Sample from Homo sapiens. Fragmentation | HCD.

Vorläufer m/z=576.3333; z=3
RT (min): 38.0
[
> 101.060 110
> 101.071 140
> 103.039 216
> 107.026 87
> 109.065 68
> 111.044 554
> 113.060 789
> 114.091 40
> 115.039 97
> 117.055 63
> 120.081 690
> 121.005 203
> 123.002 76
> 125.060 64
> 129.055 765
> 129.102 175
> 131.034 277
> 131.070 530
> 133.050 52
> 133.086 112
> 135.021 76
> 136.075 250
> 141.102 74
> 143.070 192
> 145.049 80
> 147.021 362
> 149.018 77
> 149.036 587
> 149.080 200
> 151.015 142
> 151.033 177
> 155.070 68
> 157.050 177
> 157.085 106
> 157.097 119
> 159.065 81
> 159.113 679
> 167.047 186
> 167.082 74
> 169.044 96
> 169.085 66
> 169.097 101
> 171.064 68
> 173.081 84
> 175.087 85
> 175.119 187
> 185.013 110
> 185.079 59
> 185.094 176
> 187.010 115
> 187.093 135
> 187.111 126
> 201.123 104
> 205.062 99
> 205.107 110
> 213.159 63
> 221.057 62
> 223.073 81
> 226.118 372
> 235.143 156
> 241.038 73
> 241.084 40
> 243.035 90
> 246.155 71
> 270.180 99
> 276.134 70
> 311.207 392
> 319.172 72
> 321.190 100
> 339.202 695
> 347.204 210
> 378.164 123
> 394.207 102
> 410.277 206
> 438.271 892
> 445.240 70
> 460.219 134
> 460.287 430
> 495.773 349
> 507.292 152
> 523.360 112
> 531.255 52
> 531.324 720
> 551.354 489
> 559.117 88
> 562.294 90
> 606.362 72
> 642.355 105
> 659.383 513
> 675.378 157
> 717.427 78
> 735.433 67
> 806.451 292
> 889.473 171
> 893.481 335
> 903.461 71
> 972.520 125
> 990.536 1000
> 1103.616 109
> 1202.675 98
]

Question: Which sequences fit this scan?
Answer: SVPAGIVIPSFQALTAR (secure)

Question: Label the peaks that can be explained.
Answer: y1 +R at 175.12; y2 +A at 246.16; y3 +T at 347.20; y4 +L at 460.29; y5 +A at 531.32; y6 +Q at 659.38; y7 +F at 806.45; y8 +S at 893.48; y9 +P at 990.54; y9^2 at 495.77; y10 +I at 1103.62; b2 +SV at 187.11; y6-NH3 at 642.36; y6-H2O^2 at 321.19; y9-H2O at 972.52; b2-H2O at 169.10; b5-H2O at 394.21; b6-H2O at 507.29; b7-H2O at 606.36; a2 at 159.11; int. PAG at 226.12; int. GIV at 270.18; int. PAGI at 339.20; int. PAGIV at 438.27; int. PSFQ at 460.22; int. PSFQA at 531.26; int. PAGIVI at 551.35; imm Q at 101.07; imm F at 120.08

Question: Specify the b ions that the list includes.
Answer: b2.

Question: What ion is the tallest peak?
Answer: The ion y9 gives the peak at m/z 990.536; it corresponds to the last 9 residues (PSFQALTAR), charge 1+.

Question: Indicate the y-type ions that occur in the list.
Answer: y1, y2, y3, y4, y5, y6, y7, y8, y9 and y10.

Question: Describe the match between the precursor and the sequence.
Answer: Referenced to the computed m/z of 576.3332, the error is +0.2 ppm.